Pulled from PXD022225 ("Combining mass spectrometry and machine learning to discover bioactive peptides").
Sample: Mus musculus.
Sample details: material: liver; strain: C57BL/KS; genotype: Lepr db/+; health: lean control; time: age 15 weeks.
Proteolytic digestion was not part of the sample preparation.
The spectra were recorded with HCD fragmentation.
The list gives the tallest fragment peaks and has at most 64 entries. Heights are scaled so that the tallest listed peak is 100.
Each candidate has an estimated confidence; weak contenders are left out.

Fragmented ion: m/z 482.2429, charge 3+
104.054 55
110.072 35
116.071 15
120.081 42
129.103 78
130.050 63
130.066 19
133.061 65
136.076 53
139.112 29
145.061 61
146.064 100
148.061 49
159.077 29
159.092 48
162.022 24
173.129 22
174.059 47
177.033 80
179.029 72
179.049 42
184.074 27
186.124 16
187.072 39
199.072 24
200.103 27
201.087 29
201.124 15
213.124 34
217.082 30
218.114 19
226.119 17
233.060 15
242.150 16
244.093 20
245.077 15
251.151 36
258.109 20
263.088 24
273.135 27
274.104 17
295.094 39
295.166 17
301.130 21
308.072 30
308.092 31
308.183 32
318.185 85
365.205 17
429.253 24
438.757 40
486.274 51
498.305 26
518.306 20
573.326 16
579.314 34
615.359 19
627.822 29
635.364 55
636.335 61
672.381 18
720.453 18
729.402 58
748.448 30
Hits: {"[Acetyl]-MNWNKGGPGTKRG": "almost certain"}
Elemental formula: C61H97N21O18S
Monoisotopic mass: 1443.7041 Da
Source protein: ATP-dependent RNA helicase DDX42 (Ddx42, Q810A7)
Position in protein: 1-13
Taxon: Mus musculus
Measured neutral mass: 1443.707 Da
Residues the ladder does not order: G9-G13
Interpreted peaks: 146.064 (a1) | 636.335 (y12^2+) | 729.402 (y8) | 104.054 (immonium M) | 486.274 (y10^2+) | 159.092 (immonium W) | 174.059 (b1) | 579.314 (y11^2+) | 308.183 (y6^2+) | 627.822 (y12-NH3^2+) | 429.253 (y9^2+) | 518.306 (y5) | 615.359 (y6) | 672.381 (y7) | 365.205 (y8^2+)